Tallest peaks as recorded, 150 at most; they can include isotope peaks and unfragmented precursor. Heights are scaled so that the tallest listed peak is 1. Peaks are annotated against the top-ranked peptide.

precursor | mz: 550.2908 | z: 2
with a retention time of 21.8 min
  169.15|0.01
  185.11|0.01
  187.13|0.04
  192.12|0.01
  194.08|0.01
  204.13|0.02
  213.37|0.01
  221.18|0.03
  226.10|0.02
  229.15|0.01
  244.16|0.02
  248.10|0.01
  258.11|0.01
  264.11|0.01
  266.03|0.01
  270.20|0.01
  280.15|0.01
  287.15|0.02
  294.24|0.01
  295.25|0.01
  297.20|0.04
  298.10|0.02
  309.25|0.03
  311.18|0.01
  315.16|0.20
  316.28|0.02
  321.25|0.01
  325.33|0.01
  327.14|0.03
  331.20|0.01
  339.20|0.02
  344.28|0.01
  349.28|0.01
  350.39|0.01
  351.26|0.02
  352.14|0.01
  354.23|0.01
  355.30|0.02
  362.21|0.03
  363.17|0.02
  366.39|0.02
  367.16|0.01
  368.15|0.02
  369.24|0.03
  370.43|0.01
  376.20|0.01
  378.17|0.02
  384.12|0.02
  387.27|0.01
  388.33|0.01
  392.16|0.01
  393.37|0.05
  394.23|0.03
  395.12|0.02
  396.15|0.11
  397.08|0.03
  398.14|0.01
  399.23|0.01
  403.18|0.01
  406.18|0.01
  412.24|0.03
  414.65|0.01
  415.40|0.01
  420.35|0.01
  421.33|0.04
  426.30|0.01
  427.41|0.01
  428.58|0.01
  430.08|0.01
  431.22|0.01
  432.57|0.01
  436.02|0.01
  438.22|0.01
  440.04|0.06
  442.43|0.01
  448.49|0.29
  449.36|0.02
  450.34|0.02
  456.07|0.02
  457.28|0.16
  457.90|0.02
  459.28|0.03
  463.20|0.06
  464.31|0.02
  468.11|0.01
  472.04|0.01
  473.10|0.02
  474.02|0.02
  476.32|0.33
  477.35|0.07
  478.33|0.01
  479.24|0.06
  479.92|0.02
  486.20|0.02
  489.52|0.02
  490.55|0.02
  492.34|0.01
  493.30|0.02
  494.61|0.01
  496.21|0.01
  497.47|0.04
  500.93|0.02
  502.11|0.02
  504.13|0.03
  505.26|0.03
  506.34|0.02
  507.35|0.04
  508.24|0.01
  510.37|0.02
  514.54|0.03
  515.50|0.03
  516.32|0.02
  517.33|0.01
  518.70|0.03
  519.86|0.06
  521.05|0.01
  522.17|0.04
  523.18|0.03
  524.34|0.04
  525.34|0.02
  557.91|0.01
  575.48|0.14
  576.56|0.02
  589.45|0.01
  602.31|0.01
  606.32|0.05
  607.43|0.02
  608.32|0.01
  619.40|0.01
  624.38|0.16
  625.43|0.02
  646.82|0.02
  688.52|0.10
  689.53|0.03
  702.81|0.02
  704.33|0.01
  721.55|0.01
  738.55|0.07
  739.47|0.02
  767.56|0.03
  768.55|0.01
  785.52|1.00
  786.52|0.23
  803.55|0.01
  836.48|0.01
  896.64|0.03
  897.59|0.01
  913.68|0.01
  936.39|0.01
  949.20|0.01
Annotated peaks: 785.52 (y7) | 476.32 (y4) | 448.49 (y8-H2O++) | 786.52 (y7 isotope) | 315.16 (b3) | 457.28 (y8++) | 624.38 (b6) | 575.48 (y5) | 688.52 (y6) | 477.35 (y4 isotope) | 738.55 (b7) | 606.32 (b6-H2O) | 187.13 (b2) | 297.20 (b3-H2O) | 507.35 (b5-H2O) | 412.24 (b4) | 689.53 (y6 isotope) | 362.21 (y3) | 459.28 (y4-NH3) | 896.64 (y8-NH3) | 767.56 (y7-H2O) | 287.15 (a3) | 625.43 (b6 isotope) | 739.47 (b7 isotope) | 576.56 (y5 isotope) | 607.43 (b6-H2O isotope) | 508.24 (b5-H2O isotope) | 897.59 (y8-NH3 isotope) | 768.55 (y7-H2O isotope)
Interpretation: ADQPLVNNTK (prob. 0.99)
Modifications: none
Formula: C46H78N14O17
Precursor error: +0.1 ppm
Bonds covered: 6 of 9
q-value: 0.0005
Species: Trypanosoma cruzi
Neutral mass: 1098.567 Da
Residues the ladder does not order: A1-D2, N8-K10

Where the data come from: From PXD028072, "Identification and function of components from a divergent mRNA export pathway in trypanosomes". This one is from Trypanosoma cruzi Dm28c. Conditions of this sample: strain: Dm28c; treatment: pull-down bait TceIF4AIII. Cleaved with trypsin. The mass spectrometer used for acquisition was LTQ Orbitrap XL ETD. MS2 resolution: low (0.5 m/z tolerance).